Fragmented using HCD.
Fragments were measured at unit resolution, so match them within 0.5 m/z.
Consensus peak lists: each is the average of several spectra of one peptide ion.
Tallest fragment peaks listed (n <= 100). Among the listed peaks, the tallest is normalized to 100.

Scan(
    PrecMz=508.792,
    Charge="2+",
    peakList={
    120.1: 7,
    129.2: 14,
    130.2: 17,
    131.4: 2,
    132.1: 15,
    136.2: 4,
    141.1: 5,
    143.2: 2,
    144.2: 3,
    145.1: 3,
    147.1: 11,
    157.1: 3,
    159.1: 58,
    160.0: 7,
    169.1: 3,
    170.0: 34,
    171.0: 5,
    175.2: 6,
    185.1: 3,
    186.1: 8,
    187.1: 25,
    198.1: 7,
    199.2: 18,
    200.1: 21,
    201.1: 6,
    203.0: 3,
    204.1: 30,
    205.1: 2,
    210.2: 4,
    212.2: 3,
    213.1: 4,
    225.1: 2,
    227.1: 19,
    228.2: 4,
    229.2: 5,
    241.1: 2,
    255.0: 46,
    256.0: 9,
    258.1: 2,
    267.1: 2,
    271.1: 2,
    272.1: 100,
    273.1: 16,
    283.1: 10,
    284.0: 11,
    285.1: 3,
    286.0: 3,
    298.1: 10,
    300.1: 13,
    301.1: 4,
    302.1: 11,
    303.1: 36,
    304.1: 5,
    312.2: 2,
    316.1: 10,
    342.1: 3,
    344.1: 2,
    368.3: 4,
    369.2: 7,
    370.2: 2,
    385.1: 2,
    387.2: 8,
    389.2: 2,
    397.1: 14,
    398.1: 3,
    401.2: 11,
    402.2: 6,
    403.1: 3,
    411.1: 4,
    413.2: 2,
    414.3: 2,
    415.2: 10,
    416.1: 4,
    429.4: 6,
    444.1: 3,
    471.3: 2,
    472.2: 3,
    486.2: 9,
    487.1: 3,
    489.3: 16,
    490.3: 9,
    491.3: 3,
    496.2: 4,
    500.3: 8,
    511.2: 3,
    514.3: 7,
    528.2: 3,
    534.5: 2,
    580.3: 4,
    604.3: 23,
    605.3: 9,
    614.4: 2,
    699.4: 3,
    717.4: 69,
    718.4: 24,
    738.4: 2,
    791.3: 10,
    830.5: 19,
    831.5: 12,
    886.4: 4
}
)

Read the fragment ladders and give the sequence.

The 2+ precursor ion, m/z 508.792, has neutral mass 1015.569 Da.

The y ladder begins at 19.018 (water plus a proton) and is read from the C-terminus:
y1 147.1: +128.1 = K/Q
y2 204.1: +57.0 = G
y3 303.1: +99.0 = V
y? 489.3: +186.2 = tentatively W, or A + D, or E + G, or S + V, order unknown
y? 604.3: +115.0 = D
y? 717.4: +113.1 = L/I
y? 830.5: +113.1 = L/I
Taking the last y ion from MH+ leaves 186.1 = W

b ladder, starting at 1.007 for a proton, read from the N-terminus:
b2 300.1: +299.1 = tentatively L/I + W, order unknown
b3 413.2: +113.1 = L/I
b4 528.2: +115.0 = D

The steps fix WLLD<186.2>VG(K/Q), where a mass stands for residues that they leave open. Read L as L or I.

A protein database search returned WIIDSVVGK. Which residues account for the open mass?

Gap 186.2 -> SV (186.100)
The whole peptide comes to 1015.570 Da, against 1015.569 measured.

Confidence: secure
Fragment ions: 272.1: a_2 | 717.4: y_7 | 303.1: y_3 | 204.1: y_2 | 187.1: y_2-NH3 | 718.4: y_7 M+1 | 604.3: y_6 | 830.5: y_8 | 130.2: y_1-NH3 | 489.3: y_5 | 129.2: y_1-H2O | 300.1: b_2 | 831.5: y_8 M+1 | 147.1: y_1 | 605.3: y_6 M+1 | 186.1: y_2-H2O | 699.4: y_7-H2O | 528.2: b_4 | 472.2: y_5-NH3 | 413.2: b_3 | 471.3: y_5-H2O